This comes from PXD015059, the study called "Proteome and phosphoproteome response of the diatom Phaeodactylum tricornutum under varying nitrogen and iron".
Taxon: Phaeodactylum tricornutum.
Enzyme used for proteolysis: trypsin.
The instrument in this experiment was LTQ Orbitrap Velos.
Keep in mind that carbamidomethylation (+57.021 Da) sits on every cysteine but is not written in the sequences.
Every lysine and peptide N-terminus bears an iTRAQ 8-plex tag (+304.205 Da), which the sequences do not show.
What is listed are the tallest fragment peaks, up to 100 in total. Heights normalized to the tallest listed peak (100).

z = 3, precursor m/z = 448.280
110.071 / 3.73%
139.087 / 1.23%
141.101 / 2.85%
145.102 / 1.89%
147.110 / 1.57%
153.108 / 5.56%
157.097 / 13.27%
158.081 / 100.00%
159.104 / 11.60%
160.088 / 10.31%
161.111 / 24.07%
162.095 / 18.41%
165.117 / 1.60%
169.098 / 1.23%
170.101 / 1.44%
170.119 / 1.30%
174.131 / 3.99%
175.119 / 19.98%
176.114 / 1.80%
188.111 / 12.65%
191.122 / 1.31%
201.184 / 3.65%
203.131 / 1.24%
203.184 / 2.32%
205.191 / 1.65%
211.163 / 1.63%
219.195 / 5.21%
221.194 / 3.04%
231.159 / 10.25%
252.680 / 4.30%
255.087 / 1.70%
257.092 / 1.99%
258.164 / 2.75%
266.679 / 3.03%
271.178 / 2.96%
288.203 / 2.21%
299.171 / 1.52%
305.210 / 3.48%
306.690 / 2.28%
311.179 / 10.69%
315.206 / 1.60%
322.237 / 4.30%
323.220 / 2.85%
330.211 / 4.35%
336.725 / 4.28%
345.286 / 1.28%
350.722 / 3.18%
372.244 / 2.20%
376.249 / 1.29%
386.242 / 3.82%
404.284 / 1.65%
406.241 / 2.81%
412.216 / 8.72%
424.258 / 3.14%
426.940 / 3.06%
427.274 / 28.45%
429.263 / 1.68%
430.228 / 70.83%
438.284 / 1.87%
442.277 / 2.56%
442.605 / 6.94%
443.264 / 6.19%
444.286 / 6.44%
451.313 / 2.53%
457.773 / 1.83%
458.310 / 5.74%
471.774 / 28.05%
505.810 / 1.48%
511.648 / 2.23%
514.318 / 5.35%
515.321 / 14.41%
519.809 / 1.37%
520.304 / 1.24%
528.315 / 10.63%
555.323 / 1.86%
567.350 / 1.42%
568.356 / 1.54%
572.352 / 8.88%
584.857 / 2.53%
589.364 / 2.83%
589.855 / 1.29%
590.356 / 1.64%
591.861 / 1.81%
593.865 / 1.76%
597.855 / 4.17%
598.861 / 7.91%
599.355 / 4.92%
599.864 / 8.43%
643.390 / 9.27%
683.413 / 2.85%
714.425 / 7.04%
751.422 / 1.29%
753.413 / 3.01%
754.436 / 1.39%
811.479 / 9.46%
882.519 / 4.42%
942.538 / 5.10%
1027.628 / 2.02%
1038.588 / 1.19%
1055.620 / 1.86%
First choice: RAPAANGLIR (confidence 0.99)
PTMs: only the fixed ones
Matched intensity: 29%
Backbone bonds with an ion: 9 of 9
Protein match: PDZ domain-containing protein (PTTT1_LOCUS52271, A0A8J9TZE9)
Species: Phaeodactylum tricornutum
Observed mass: 1341.818 Da
Matched peaks: 175.119 (y1) | 231.159 (b1++) | 258.164 (b2-NH3++) | 266.679 (b2++) | 271.178 (y2-NH3) | 288.203 (y2) | 305.210 (whole tag) | 306.690 (b3-NH3++) | 315.206 (b3++) | 350.722 (b4++) | 386.242 (b5++) | 406.241 (y8++) | 442.277 (prec-H2O+++) | 442.605 (prec-NH3+++) | 443.264 (b6++) | 458.310 (y4) | 471.774 (b7++) | 515.321 (b2-NH3) | 519.809 (b8-NH3++) | 528.315 (b8++) | 555.323 (y5-NH3) | 572.352 (y5) | 584.857 (b9++) | 643.390 (y6) | 683.413 (b4-NH3) | 714.425 (y7) | 811.479 (y8) | 882.519 (y9) | 942.538 (b7) | 1027.628 (a8) | 1038.588 (b8-NH3) | 1055.620 (b8)